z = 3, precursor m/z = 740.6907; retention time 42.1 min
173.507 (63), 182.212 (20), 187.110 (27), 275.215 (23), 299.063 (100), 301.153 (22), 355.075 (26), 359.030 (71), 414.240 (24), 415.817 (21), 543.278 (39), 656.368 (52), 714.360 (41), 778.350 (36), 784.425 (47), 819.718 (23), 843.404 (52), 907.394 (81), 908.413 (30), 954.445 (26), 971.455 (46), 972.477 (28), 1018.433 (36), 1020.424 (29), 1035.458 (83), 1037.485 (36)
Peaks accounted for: y6 = 778.350, y7 +E = 907.394, y8 +Q = 1035.458, b2 +NK(cm) = 301.153, b3 +L = 414.240, b4 +E = 543.278, b5 +I = 656.368, b6 +Q = 784.425, y6-CH4SO = 714.360, y7-CH4SO = 843.404, y8-CH4SO = 971.455, y8-NH3 = 1018.433
Best hit: NK(cm)LEIQNSSIQEDM(ox)NNLR (confidence 40%)
Neutral mass: 2219.050 Da

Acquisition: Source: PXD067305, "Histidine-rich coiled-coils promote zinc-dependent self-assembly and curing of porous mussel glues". Species sampled: Mytilus edulis. The protein sample was treated with trypsin for digestion. Data were collected on Orbitrap Fusion.